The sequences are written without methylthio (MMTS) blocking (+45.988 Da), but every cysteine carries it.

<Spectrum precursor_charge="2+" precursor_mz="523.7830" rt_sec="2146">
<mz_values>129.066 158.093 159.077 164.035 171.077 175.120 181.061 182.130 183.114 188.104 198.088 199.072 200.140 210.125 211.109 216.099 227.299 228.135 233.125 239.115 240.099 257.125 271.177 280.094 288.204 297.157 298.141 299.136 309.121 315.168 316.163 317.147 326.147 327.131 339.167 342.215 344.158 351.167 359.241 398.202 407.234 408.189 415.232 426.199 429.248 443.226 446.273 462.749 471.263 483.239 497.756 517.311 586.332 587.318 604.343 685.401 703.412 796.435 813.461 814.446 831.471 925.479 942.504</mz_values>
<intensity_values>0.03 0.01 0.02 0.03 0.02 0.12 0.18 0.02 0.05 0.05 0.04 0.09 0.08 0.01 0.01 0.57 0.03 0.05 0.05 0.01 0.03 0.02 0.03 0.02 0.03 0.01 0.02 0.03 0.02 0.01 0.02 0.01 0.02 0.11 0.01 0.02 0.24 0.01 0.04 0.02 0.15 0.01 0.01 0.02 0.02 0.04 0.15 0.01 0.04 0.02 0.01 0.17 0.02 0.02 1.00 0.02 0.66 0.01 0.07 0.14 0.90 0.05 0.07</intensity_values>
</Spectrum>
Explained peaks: 158.09 = y1-NH3, 159.08 = internal-SA, 175.12 = y1, 188.10 = a2, 198.09 = b2-H2O, 199.07 = b2-NH3, 200.14 = internal-QV-CO, 216.10 = b2, 228.14 = internal-QV, 257.13 = internal-QQ, 271.18 = y2-NH3, 288.20 = y2, 297.16 = internal-QVS-H2O, 315.17 = internal-QVS, 316.16 = a3, 317.15 = internal-SASA, 326.15 = b3-H2O, 327.13 = b3-NH3, 342.22 = y3-NH3, 344.16 = b3, 359.24 = y3, 407.23 = y8-H2O++, 415.23 = a4, 426.20 = b4-NH3, 429.25 = y4-NH3, 443.23 = b4, 446.27 = y4, 471.26 = y9-H2O++, 517.31 = y5, 586.33 = y6-H2O, 587.32 = y6-NH3, 604.34 = y6, 685.40 = y7-H2O, 703.41 = y7, 813.46 = y8-H2O, 814.45 = y8-NH3, 831.47 = y8, 942.50 = y9-NH3
First choice: SQQVSASALR 0.99
Error: -0.2 ppm | Backbone bonds with an ion: 8 of 9 | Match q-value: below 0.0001 | Neutral mass: 1045.551 Da | Residues the ladder does not order: S1-Q2

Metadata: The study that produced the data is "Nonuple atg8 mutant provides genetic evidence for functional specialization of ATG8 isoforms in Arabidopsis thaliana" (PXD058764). Sample origin: Arabidopsis thaliana. The sample: strain: Col-0; material: seedlings, 7-day-old; extract: streptavidin pull-down of biotinylated proteins, on-bead trypsin digest. Enzyme used for proteolysis: trypsin. Tandem mass spectra were obtained on Orbitrap Exploris 480 by means of HCD fragmentation.